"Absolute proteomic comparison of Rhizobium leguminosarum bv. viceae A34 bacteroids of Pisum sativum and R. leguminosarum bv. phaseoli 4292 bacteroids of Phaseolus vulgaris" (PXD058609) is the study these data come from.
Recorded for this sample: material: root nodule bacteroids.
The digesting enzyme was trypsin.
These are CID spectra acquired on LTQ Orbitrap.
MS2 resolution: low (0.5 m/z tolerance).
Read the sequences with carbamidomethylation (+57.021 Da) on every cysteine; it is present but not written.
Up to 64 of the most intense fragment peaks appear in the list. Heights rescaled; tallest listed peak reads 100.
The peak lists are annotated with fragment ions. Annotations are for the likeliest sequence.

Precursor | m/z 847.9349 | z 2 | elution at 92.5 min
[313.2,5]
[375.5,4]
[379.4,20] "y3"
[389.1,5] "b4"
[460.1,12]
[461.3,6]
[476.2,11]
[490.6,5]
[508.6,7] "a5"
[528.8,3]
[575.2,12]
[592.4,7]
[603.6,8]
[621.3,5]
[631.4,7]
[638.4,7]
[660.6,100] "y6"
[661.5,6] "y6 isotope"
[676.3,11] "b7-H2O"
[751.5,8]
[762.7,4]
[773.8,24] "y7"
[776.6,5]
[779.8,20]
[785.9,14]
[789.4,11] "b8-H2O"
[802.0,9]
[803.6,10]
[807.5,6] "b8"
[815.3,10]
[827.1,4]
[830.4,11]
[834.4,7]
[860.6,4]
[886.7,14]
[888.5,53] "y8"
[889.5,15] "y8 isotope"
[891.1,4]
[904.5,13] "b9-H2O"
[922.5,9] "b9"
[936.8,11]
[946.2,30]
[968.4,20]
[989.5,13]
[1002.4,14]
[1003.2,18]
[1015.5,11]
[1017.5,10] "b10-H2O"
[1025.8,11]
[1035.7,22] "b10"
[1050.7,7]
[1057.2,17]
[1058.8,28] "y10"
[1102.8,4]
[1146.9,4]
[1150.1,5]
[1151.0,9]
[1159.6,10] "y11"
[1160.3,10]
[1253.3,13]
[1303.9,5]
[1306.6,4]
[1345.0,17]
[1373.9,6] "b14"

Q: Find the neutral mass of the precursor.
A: That works out to 1693.855 Da: (m/z − 1.00728) × 2.

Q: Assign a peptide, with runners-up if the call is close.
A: GEAMFTGIDLPALGFR (prob. 0.99)

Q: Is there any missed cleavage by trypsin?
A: None.

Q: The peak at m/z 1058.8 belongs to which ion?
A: The ion at m/z 1058.8 is y10, corresponding to the last 10 residues (GIDLPALGFR), charge 1+.

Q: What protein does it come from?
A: Dihydrofolate reductase (ELI03_12825, A0A4Q8Y2Q3, Rhizobium leguminosarum), residues 181 to 196 (not unique: other genes encoding it, 7).